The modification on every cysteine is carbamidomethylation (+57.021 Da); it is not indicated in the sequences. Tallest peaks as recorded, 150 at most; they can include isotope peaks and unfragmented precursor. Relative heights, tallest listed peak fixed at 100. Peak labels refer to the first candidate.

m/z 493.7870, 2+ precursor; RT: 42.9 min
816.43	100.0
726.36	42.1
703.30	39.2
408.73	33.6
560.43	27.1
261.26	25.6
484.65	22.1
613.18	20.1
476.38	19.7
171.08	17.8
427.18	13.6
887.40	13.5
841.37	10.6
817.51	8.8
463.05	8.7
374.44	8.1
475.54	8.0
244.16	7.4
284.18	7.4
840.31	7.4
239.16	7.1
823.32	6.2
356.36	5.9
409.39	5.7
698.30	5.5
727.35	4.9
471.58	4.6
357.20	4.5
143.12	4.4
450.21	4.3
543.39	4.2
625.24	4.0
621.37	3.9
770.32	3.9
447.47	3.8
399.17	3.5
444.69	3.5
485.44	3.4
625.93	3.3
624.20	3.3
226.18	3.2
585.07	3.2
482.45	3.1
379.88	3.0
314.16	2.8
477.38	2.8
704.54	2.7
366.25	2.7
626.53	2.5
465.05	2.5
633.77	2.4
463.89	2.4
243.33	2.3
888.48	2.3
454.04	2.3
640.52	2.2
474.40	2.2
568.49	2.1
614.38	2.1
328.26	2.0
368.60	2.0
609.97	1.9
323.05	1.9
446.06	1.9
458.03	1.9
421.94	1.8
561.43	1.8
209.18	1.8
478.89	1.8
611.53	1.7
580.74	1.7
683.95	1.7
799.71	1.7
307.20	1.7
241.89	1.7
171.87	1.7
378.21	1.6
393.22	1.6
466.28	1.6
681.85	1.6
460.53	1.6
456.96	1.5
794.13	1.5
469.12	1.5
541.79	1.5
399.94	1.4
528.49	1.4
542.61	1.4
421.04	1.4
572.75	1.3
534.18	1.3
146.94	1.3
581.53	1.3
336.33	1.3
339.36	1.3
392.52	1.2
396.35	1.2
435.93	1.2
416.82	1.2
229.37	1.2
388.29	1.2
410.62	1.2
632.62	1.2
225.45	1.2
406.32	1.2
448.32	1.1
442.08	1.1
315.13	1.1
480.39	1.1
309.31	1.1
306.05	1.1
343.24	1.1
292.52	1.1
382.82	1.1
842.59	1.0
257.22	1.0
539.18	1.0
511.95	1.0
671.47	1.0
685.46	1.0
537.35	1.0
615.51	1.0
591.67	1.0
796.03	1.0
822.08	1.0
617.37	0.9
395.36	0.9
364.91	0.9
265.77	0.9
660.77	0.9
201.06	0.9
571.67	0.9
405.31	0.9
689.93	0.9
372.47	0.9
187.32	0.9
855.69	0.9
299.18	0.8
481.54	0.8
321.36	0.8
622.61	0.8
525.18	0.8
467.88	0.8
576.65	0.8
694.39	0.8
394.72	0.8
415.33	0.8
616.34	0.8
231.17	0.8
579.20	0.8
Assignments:
816.43 → y6
726.36 → b6
703.30 → y5
408.73 → y6++
560.43 → y4
261.26 → y2
484.65 → precursor-H2O++
613.18 → b5
171.08 → b2
427.18 → b4
887.40 → y7
817.51 → y6 M+1
244.16 → y2-NH3
284.18 → b3
823.32 → b7-NH3
727.35 → b6 M+1
143.12 → a2
888.48 → y7 M+1
561.43 → y4 M+1
Leading candidate: VALE[Methyl]WLNK
Posterior probability: 90%
Modified residues: methylation on E4
Chemical formula: C47H75N11O12
Monoisotopic mass: 985.5597 Da
Precursor error: -0.2 ppm
Share of listed intensity explained: 58%
Backbone bonds with an ion: 6 of 7
Measured neutral mass: 985.559 Da
Order not shown by the fragments: N7-K8

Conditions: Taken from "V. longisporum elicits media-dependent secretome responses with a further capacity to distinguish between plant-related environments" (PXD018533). Sample species: Verticillium longisporum. Conditions of this sample: strain: Vl43; material: culture supernatant (exoproteome); medium: simulated xylem medium; time: 4 days in test medium after 4 days pre-culture. Proteins were proteolysed with trypsin. Fragmentation by CID; spectra measured on LTQ Orbitrap Velos. Fragment tolerance: 0.5 m/z.